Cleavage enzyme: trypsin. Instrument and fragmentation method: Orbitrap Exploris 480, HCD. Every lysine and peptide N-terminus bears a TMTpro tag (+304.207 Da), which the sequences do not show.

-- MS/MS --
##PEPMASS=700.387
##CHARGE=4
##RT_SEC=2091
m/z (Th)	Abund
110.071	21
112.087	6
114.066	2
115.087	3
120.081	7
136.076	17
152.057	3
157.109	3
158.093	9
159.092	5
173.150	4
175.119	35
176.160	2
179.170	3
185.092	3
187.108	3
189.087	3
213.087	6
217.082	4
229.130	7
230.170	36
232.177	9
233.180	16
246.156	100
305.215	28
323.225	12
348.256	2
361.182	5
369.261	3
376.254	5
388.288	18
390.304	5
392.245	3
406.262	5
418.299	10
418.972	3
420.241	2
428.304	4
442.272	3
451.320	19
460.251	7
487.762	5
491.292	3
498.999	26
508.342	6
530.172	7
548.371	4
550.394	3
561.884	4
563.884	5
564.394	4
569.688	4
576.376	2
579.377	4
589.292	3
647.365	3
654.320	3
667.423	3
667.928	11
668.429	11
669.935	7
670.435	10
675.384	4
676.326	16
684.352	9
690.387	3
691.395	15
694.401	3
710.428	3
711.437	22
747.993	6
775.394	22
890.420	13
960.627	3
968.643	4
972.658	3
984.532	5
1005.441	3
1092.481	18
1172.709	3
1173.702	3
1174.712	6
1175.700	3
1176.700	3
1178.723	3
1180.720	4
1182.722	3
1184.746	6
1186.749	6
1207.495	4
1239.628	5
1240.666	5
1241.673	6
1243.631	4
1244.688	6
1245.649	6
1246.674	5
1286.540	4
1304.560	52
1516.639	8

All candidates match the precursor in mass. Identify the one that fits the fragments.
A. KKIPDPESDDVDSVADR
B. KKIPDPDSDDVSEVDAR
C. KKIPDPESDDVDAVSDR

Select B (KKIPDPDSDDVSEVDAR). b and y ion matches: 10 for A, 19 for B and 8 for C.

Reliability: almost certain, 99%
Peak annotations: 175.119 y1, 246.156 y2, 361.182 y3, 460.251 y4, 589.292 y5, 676.326 y6, 775.394 y7, 890.420 y8, 1005.441 y9, 1092.481 y10, 1207.495 y11, 1304.560 y12, 1516.639 y14, 369.261 b1(2+), 428.304 b3(3+), 747.993 b5(2+), 498.999 b5(3+), 569.688 b7(3+), 675.384 b10(3+), 157.109 y1-H2O, 158.093 y1-NH3, 229.130 y2-NH3, 1286.540 y12-H2O, 185.092 int(PD-CO), 187.108 int(VS), 189.087 int(SE-CO), 213.087 int(PD), 217.082 int(SE), 530.172 int(PDSDD), 112.087 imm R-NH3, 305.215 tag ion